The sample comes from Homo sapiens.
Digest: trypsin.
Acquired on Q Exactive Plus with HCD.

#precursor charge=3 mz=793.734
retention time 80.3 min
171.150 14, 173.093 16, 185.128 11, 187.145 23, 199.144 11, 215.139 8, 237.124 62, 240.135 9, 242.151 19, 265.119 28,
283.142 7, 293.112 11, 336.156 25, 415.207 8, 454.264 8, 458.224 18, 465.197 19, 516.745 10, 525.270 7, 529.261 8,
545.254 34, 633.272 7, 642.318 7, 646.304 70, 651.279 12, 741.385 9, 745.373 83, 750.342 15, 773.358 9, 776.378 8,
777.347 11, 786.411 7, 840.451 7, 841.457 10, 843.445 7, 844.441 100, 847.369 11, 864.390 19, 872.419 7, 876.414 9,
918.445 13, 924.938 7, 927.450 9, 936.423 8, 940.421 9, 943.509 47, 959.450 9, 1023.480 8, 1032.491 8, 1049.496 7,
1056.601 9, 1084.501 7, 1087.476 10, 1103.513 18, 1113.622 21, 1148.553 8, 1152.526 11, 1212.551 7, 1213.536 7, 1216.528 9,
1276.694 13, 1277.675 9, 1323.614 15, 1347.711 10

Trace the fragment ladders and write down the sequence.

The precursor m/z of 793.734 at charge 3+ translates to a neutral mass of 2378.180 Da.

y ions in order from the C-terminus, measured from water plus a proton (19.018):
y1 185.128: +166.110 = R(+10.01)
y2 242.151: +57.023 = G
y4 458.224: +216.073 = possibly D + T, or E + S
y5 545.254: +87.030 = S
y6 646.304: +101.050 = T
y7 745.373: +99.069 = V
y8 844.441: +99.068 = V
y9 943.509: +99.068 = V
y10 1056.601: +113.092 = L/I
y11 1113.622: +57.021 = G
y12 1276.694: +163.072 = Y
Interval from the last y ion to the full peptide (MH+): 1102.49 = a stretch that the mass alone does not identify

From a start of one proton (1.007), the b ions read from the N-terminal end:
b2 173.093: +172.086 = possibly A + T
b3 336.156: +163.063 = Y
b4 465.197: +129.041 = E
b5 651.279: +186.082 = W
b6 750.342: +99.063 = V
b7 864.390: +114.048 = N
b9 1032.491: +168.101 = possibly A + P
b10 1103.513: +71.022 = A
b12 1323.614: +220.101 = possibly G + Y

Combined: (172.086 Da)YEWVN(168.101 Da)AYGLVVVTS(216.073 Da)GR[+10.0083]. These steps give only the mass of each gap. I and L are not distinguished.

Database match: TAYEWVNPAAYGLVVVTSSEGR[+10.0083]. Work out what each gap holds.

The gap of 172.086 is TA, calculated 172.085.
The gap of 168.101 is PA, calculated 168.090.
The gap of 216.073 is SE, calculated 216.075.
Its calculated mass is 2378.178 Da, and the precursor gives 2378.180.

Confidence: confident
Fragment matches:
171.150	int. VV-CO
173.093	b2+
185.128	y1+
199.144	int. VV
240.135	int. PAA
242.151	y2+
265.119	int. YE-CO
283.142	int. NPA
293.112	int. YE
336.156	b3+
458.224	y4+
465.197	b4+
545.254	y5+
633.272	b5-H2O+
646.304	y6+
651.279	b5+
745.373	y7+
750.342	b6+
844.441	y8+
847.369	b7-NH3+
864.390	b7+
943.509	y9+
1032.491	b9+
1056.601	y10+
1103.513	b10+
1113.622	y11+
1276.694	y12+
1323.614	b12+
1347.711	y13+